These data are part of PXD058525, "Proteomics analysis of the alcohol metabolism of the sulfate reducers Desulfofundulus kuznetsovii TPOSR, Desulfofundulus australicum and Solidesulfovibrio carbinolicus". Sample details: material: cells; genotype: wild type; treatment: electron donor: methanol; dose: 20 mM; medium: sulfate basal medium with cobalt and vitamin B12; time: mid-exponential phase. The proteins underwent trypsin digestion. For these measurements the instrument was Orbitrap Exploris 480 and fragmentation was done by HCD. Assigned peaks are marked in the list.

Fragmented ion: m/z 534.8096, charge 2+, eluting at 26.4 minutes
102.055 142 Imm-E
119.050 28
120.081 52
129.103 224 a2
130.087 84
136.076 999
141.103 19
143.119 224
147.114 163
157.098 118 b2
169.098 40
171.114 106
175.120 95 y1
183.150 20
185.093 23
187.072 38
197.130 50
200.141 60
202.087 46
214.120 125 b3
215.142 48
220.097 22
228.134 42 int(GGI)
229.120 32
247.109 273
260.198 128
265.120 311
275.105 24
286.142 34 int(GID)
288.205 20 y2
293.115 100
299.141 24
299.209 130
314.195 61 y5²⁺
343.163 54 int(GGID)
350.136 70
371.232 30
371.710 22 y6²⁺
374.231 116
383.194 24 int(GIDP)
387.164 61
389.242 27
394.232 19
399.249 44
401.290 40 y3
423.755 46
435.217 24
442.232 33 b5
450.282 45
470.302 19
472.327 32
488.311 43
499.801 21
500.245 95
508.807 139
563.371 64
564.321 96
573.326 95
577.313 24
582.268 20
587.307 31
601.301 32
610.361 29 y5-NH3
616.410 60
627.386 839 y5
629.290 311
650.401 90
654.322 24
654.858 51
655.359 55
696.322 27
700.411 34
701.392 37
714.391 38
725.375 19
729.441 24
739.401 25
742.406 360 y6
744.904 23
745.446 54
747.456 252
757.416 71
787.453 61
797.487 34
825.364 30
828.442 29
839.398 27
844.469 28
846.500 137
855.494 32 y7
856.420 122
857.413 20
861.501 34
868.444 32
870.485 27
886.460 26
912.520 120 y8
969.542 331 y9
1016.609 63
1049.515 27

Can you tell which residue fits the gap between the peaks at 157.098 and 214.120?
Observed 57.022, residue mass 57.021, matched to glycine (G).

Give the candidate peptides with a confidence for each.
VGGIDPEIIR
Confidence: near certain, 99%
Close rivals: none
Looks chimeric with: EYYEGLTEKVEIK, 3+, precursor 534.28. Ions: 147.114 = y1 | 260.198 = y2 | 293.115 = b2 | 389.242 = y3 | 488.311 = y4 | 616.410 = y5 | 745.446 = y6 | 846.500 = y7 | 1016.609 = y9